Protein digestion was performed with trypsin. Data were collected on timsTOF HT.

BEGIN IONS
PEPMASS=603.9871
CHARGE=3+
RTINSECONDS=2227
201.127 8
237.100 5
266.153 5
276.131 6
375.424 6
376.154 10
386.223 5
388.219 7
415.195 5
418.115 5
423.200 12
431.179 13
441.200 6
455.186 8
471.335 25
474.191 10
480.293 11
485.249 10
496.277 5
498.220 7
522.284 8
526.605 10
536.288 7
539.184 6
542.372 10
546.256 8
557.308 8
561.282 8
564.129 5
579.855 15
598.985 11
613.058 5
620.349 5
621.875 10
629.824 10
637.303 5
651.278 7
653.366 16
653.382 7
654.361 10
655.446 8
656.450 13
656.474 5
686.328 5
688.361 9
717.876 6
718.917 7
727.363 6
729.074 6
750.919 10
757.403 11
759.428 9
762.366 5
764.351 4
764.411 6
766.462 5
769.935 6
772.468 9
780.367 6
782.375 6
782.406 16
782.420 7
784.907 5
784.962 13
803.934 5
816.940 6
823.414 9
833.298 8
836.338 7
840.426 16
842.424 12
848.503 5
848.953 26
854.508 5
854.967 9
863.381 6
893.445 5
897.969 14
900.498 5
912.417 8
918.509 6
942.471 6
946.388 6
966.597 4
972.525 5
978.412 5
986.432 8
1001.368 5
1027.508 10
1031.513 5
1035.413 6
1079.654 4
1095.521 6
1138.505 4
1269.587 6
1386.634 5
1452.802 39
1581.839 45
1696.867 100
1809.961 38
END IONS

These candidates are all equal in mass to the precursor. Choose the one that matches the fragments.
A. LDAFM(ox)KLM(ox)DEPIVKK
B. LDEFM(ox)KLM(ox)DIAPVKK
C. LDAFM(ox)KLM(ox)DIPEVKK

Pick B, LDEFM(ox)KLM(ox)DIAPVKK.

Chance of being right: 0.99
Annotation:
| m/z | ion |
|---|---|
| 1696.867 | y14 |
| 1581.839 | y13 |
| 1452.802 | y12 |
| 1809.961 | prec |
| 471.335 | y4 |
| 840.426 | y14-NH3(2+) |
| 653.366 | y11(2+) |
| 579.855 | y10(2+) |
| 376.154 | int(LM(ox)D) |
| 542.372 | y5 |
| 823.414 | b14-H2O(2+) |
| 201.127 | a2 |
| 655.446 | y6 |
| 782.420 | y13-H2O(2+) |
| 536.288 | int(FM(ox)KL) |
| 780.367 | b6 |
| 539.184 | int(DEFM(ox)) |
| 893.445 | b7 |
| 900.498 | y8-NH3 |
| 966.597 | y9-CH4SO |